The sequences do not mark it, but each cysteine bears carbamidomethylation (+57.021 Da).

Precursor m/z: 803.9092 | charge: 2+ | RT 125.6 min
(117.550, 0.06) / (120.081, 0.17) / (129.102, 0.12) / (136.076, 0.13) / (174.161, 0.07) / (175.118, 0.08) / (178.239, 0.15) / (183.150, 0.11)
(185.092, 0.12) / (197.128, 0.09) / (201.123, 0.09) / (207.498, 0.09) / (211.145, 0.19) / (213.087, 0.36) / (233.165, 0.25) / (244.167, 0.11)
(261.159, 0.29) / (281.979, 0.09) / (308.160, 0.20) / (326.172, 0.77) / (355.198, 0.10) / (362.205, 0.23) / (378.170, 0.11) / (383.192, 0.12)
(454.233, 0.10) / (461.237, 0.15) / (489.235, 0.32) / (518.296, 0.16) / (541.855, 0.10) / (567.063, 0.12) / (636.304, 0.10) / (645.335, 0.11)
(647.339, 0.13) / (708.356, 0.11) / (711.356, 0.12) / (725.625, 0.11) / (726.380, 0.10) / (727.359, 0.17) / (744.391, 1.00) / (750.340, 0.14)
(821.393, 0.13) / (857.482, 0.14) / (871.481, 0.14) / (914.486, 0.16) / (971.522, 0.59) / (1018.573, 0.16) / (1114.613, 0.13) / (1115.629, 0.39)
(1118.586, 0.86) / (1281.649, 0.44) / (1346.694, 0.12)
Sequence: DPLYFGGLPEGVTNK - 0.99
Modifications: none
Monoisotopic mass: 1605.8039 Da
Precursor mass error: -0.0 ppm
Intensity explained: 71%
Cleavages seen: 11 of 14
Neutral mass: 1605.804 Da
Stretches of unproven order: D1-P2, G11-V12, N14-K15
Ion assignments: 120.081 is imm. F, 129.102 is y1-H2O, 136.076 is imm. Y, 183.150 is int PL-CO, 185.092 is a2, 201.123 is int VT, 211.145 is int PL, 213.087 is b2, 261.159 is y2, 308.160 is b3-H2O, 326.172 is b3, 362.205 is y3, 383.192 is int PEGV, 461.237 is a4, 489.235 is b4, 518.296 is y5, 636.304 is b5, 647.339 is y6, 726.380 is y7-H2O, 727.359 is y7-NH3, 744.391 is y7, 750.340 is b7, 857.482 is y8, 914.486 is y9, 971.522 is y10, 1118.586 is y11, 1281.649 is y12

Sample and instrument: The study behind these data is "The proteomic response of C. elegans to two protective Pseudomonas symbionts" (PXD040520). Species sampled: Caenorhabditis elegans. Recorded for this sample: material: whole body; genotype: wild type; treatment: Escherichia coli OP50 (control); time: 12 h post L4 (young adult); medium: peptone-free medium plates. Protein digestion was performed with trypsin. Instrument and fragmentation method: Orbitrap Fusion Lumos, HCD.